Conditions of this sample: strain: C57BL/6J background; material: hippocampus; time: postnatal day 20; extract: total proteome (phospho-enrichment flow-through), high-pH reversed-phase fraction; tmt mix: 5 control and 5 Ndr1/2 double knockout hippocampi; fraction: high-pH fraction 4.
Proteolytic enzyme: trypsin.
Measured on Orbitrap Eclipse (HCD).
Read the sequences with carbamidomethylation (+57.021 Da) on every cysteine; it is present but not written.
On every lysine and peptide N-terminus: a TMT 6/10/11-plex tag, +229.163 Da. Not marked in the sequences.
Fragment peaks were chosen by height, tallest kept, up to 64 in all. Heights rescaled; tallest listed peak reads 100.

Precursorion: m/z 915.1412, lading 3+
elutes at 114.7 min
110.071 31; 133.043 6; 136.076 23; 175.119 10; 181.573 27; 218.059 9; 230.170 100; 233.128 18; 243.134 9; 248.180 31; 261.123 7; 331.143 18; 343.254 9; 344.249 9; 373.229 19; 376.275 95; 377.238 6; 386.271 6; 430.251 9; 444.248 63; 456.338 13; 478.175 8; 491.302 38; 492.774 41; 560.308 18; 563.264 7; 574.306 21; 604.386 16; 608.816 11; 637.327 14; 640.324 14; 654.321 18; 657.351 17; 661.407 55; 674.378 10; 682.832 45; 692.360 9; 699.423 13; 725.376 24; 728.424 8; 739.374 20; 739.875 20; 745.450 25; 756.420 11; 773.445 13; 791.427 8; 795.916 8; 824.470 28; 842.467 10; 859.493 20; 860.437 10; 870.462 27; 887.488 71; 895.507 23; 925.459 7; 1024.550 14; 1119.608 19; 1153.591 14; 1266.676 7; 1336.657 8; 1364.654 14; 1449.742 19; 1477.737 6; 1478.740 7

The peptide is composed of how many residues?
Peptide length = 21 residues.

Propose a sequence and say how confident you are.
RSGSGVNPYCGLIEEAYGLDK, 0.99

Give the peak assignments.
133.043 imm(C(cam)), 136.076 imm(Y), 218.059 int CG, 230.170 whole tag, 233.128 int PY-CO, 243.134 int IE, 261.123 int PY, 331.143 int CGL, 376.275 y1+, 386.271 b1+, 444.248 b7++, 478.175 int PYCG, 491.302 y2+, 492.774 b8++, 574.306 b9++, 604.386 y3+, 654.321 b10++, 657.351 b5-NH3+, 661.407 y4+, 674.378 b5+, 682.832 b11++, 739.374 b12++, 739.875 b12++ 13C, 745.450 a6+, 756.420 b6-NH3+, 773.445 b6+, 795.916 b13++, 824.470 y5+, 859.493 a7+, 860.437 b14++, 870.462 b7-NH3+, 887.488 b7+, 895.507 y6+, 1024.550 y7+, 1153.591 y8+, 1266.676 y9+, 1336.657 a11+, 1364.654 b11+, 1449.742 a12+, 1477.737 b12+, 1478.740 b12+ 13C

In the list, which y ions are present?
y1, y2, y3, y4, y5, y6, y7, y8 and y9.